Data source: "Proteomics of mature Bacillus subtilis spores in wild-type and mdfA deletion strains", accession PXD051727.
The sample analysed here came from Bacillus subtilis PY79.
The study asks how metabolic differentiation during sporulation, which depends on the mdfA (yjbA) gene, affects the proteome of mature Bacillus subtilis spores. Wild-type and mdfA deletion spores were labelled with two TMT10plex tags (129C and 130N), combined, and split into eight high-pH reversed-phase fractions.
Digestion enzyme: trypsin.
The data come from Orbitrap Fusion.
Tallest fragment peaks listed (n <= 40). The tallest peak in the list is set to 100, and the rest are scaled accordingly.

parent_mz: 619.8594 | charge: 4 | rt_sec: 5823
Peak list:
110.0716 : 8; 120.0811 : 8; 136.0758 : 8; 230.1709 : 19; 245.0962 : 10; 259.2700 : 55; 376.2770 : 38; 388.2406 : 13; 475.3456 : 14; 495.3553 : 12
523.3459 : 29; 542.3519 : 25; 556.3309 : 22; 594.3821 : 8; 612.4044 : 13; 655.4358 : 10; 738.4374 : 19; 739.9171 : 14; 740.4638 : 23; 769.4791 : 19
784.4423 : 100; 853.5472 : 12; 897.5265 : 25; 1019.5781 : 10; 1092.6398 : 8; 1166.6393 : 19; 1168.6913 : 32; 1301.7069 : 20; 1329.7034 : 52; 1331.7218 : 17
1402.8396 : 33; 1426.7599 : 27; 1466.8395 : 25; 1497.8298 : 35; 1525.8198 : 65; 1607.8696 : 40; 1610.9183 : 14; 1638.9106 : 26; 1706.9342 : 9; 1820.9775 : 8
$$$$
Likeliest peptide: (+229.16)-SAPALDIIPM(+15.99)LQQLGAHVK(+229.16) 0.90
Order taken from the database: S1-A2, P3-A4, L5-D6, P9-Q13, G15-A16
Fragment ions: 110.0716 is immonium H, 230.1709 is intact tag, 376.2770 is y(1), 388.2406 is b(2), 475.3456 is y(2), 556.3309 is b(4), 612.4044 is y(3), 740.4638 is y(5), 784.4423 is b(6), 853.5472 is y(6), 897.5265 is b(7), 1092.6398 is y(8)-NH3, 1402.8396 is y(11)-CH4SO, 1466.8395 is y(11)